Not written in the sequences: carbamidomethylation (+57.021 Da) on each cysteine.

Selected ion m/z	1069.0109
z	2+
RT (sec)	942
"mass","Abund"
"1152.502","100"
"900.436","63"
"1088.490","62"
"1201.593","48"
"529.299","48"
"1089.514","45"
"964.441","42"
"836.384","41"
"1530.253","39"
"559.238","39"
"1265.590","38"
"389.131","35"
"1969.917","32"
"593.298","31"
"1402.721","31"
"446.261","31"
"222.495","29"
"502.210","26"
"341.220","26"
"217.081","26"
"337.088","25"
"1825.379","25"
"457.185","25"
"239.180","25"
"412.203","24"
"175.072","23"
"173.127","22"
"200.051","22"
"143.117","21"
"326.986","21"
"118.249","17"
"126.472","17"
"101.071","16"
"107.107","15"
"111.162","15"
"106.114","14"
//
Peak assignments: 1152.502 is y12 | 1201.593 is y13-CH4SO | 529.299 is y5-CH4SO | 964.441 is y10 | 836.384 is y8 | 559.238 is b6 | 1265.590 is y13 | 389.131 is b4 | 593.298 is y5 | 446.261 is y4 | 502.210 is b5 | 341.220 is internal GLGI | 175.072 is a2
Likeliest peptide: DSEGLGISIIGMGAGADM(ox)GLEK
ID confidence: 0.90
Also possible: none found
Modifications: oxidation on M18
Theoretical neutral mass: 2136.0079 Da
Error: -0.3 ppm
Matched intensity: 46%
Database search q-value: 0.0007
Neutral mass: 2136.007 Da

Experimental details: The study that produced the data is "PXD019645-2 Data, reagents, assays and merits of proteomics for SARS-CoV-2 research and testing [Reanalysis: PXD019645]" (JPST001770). The peptides result from digestion with trypsin. Mass spectrometer used: Orbitrap Fusion Lumos.